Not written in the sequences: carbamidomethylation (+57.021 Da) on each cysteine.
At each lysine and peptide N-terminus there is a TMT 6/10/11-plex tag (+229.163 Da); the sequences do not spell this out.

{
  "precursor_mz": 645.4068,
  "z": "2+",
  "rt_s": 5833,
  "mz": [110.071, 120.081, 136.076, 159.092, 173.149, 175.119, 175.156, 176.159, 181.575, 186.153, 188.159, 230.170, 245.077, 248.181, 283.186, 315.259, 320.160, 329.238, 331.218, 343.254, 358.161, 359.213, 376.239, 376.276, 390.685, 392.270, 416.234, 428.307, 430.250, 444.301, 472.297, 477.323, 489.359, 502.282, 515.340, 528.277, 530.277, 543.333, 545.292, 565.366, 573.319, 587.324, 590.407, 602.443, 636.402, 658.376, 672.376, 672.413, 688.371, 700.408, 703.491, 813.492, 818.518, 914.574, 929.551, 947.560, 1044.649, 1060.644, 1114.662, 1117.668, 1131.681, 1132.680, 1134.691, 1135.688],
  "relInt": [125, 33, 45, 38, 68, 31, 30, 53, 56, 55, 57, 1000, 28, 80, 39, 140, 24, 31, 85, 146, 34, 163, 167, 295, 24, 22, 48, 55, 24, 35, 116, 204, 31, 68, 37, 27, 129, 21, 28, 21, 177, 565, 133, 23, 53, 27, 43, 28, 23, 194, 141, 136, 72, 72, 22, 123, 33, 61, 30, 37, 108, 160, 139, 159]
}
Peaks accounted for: 376.276: y1 +K; 477.323: y2 +T; 590.407: y3 +I; 703.491: y4 +I; 818.518: y5 +D; 947.560: y6 +E; 343.254: b1 +I; 472.297: b2 +E; 587.324: b3 +D; 700.408: b4 +I; 813.492: b5 +I; 929.551: y6-H2O; 315.259: a1; 444.301: a2; 672.413: a4; 636.402: prec-H2O++; 358.161: int. EDI; 230.170: whole tag
Assignment: IEDIITK (leaning); IEDLITK (doubtful)
I/L variants: identical fragment masses.

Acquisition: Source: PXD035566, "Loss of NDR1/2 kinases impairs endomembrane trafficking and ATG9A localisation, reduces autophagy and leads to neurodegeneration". Taxon: Mus musculus. The sample: strain: C57BL/6J background; material: hippocampus; time: postnatal day 20; extract: total proteome (phospho-enrichment flow-through), high-pH reversed-phase fraction; tmt mix: 5 control and 5 Ndr1/2 double knockout hippocampi; fraction: high-pH fraction 4. Protease for the digest: trypsin. The spectra come from Orbitrap Eclipse, and fragmentation was by HCD.